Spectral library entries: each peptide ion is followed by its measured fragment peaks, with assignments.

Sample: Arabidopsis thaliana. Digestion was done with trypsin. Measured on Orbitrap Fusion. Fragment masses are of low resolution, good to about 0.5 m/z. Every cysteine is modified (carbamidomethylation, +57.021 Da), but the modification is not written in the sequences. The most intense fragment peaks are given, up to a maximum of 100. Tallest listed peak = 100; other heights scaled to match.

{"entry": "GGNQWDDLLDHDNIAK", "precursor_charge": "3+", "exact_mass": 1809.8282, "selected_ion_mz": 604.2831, "peaks": {"147.13": [30, "y(1)"], "159.07": [100, "imm(W)"], "160.09": 17, "166.05": [6, "y(3)²⁺"], "175.15": 7, "183.09": 11, "184.00": 9, "187.04": 23, "189.10": 11, "195.03": 6, "200.24": 9, "201.10": [11, "a(3)"], "203.05": 6, "207.06": 9, "210.99": 10, "217.01": 35, "218.14": [23, "y(2)"], "219.04": 25, "226.11": 7, "227.21": 10, "229.13": [25, "b(3)"], "231.11": 6, "233.06": 6, "242.89": 9, "246.10": 41, "255.15": 13, "269.13": 12, "277.12": 12, "289.24": 10, "294.13": 13, "300.30": 10, "302.10": 10, "349.21": [8, "y(6)²⁺"], "357.09": [9, "b(4)"], "368.06": 9, "385.15": 14, "391.28": 8, "406.55": 14, "417.18": 10, "453.08": 12, "463.28": [12, "y(8)²⁺"], "473.09": 15, "480.16": 13, "482.23": 14, "498.24": 15, "519.82": [26, "y(9)²⁺"], "554.48": 17, "555.00": 22, "555.46": 19, "587.58": 24, "592.82": 20, "598.72": 20, "626.16": 23, "634.81": [56, "y(11)²⁺"], "635.34": 65, "646.32": 51, "697.25": [33, "y(6)"], "718.83": 19, "723.72": 26, "724.19": 20, "727.88": 30, "728.35": [38, "y(12)²⁺"], "729.35": 26, "732.40": 20, "774.24": 16, "783.40": 18, "783.91": 16, "812.46": [28, "y(7)"], "813.44": [12, "y(7) 13C"], "824.34": 17, "825.47": 18, "880.37": 28, "880.94": 22, "881.42": 17, "891.45": 9, "925.59": [25, "y(8)"], "926.60": 22, "936.50": 7, "954.61": 9, "991.43": 6, "1006.33": 7, "1036.98": 6, "1038.59": [7, "y(9)"], "1039.45": 12, "1051.41": 14, "1052.31": 8, "1062.54": 7, "1090.54": 6, "1097.41": 8, "1103.50": 6, "1122.44": 7, "1137.54": 7, "1153.67": [8, "y(10)"], "1155.59": 7, "1226.15": 8, "1253.36": 7, "1268.52": 10, "1295.63": 9, "1308.58": 9, "1309.71": 6}}
Confidence: near certain

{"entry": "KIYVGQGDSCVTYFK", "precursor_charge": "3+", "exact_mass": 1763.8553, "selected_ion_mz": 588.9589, "peaks": {"147.12": [9, "y(1)"], "156.99": 3, "158.98": 13, "165.10": 4, "169.08": 18, "170.00": 5, "170.99": 6, "172.01": 3, "173.18": 2, "174.20": 3, "176.16": 2, "183.07": 4, "185.03": 5, "185.97": 4, "187.00": 3, "197.18": 3, "202.02": 7, "203.13": 6, "209.03": 2, "216.16": 2, "217.12": 28, "218.07": 3, "221.01": 10, "222.04": 3, "228.04": 2, "235.26": 2, "242.05": 5, "242.41": 2, "243.05": 3, "245.13": 27, "247.05": 7, "248.04": 5, "276.01": 17, "294.22": [8, "y(2)"], "298.42": 4, "313.03": 3, "328.04": 3, "345.14": [11, "b(6)²⁺"], "346.28": 5, "384.18": 4, "389.17": 5, "392.17": 12, "405.21": [5, "b(3)"], "409.18": [8, "y(6)²⁺"], "437.57": 5, "446.01": 6, "457.35": [6, "y(3)"], "483.20": 5, "485.26": 8, "486.11": 5, "504.22": [6, "b(4)"], "541.12": 5, "558.24": [13, "y(4)"], "559.29": [6, "y(4) 13C"], "560.25": 5, "561.31": [10, "b(5)"], "578.27": 8, "619.81": 5, "633.40": 4, "638.37": 7, "639.31": 6, "657.32": [100, "y(5)"], "658.32": [27, "y(5) 13C"], "659.18": 3, "681.75": 3, "710.57": 3, "718.30": 3, "739.88": 3, "742.37": 4, "767.24": 5, "768.40": 13, "769.44": 4, "785.41": 11, "790.42": 3, "791.27": 3, "843.35": 3, "857.27": 3, "861.38": [3, "b(8)"], "874.43": 8, "897.35": 3, "905.34": 4, "906.77": 5, "932.47": 41, "933.44": 5, "934.62": 4, "955.95": 3, "966.33": 5, "997.47": 3, "1006.48": 2, "1010.48": 3, "1046.36": 3, "1063.57": 4, "1064.44": 3, "1076.68": 6, "1077.49": 2, "1078.44": 2, "1105.43": 6, "1243.48": [2, "y(11)-H2O"], "1352.76": 3, "1354.72": 3}}
Confidence: near certain

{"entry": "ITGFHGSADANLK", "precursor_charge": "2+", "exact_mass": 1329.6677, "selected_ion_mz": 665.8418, "peaks": {"120.07": [5, "imm(F)"], "129.17": [31, "y(1)-H2O"], "130.13": 26, "142.11": 6, "142.50": 4, "147.09": [46, "y(1)"], "148.07": 5, "162.05": 4, "173.12": 20, "177.22": 4, "178.20": 6, "183.13": 3, "186.05": 3, "187.09": [26, "a(2)"], "194.71": 3, "195.19": 7, "197.06": [11, "b(2)-H2O"], "199.06": 3, "201.04": 7, "215.10": [20, "b(2)"], "232.07": 3, "235.02": 3, "236.88": 3, "242.10": [5, "y(2)-H2O"], "249.12": 14, "254.12": [24, "b(3)-H2O"], "260.08": [20, "y(2)"], "261.11": 7, "269.06": 5, "272.04": [9, "b(3)"], "278.05": 5, "285.17": 5, "310.12": 4, "342.05": 5, "355.02": 4, "374.28": [8, "y(3)"], "391.23": [24, "a(4)"], "443.15": 7, "444.16": 10, "445.22": [46, "y(4)"], "445.73": 9, "446.15": 10, "456.69": [72, "y(9)²⁺"], "457.17": 35, "528.36": 33, "529.38": 16, "530.20": 14, "530.72": [10, "y(10)²⁺"], "556.39": [26, "b(5)"], "558.78": [41, "y(11)²⁺"], "559.30": 48, "600.79": 21, "609.27": [62, "y(12)²⁺"], "609.73": 39, "613.25": [14, "b(6)"], "631.33": [22, "y(6)"], "656.77": 17, "657.29": [36, "p-H2O²⁺"], "718.38": [13, "y(7)"], "719.39": 10, "734.11": 9, "751.43": 7, "757.34": [8, "y(8)-H2O"], "775.39": [100, "y(8)"], "776.01": 7, "776.48": 32, "794.33": 6, "808.43": 6, "844.35": 7, "850.28": 5, "857.33": 7, "869.56": 5, "886.36": [34, "b(9)"], "887.50": [18, "b(9) 13C"], "895.55": 6, "912.47": [50, "y(9)"], "913.51": [27, "y(9) 13C"], "951.32": 7, "957.35": [17, "b(10)"], "958.46": 24, "959.29": 8, "970.39": 7, "988.46": 6, "1027.46": 6, "1043.49": [4, "a(11)"], "1053.64": 5, "1054.41": [7, "b(11)-NH3"], "1071.49": [53, "b(11)"], "1072.53": [31, "b(11) 13C"], "1099.46": [4, "y(11)-NH3"], "1116.50": [10, "y(11)"], "1117.54": 11, "1157.50": 6, "1168.38": 4, "1183.59": 3, "1184.60": [12, "b(12)"], "1185.55": 11, "1202.65": 5, "1217.72": [6, "y(12)"], "1319.49": 3}}
Confidence: near certain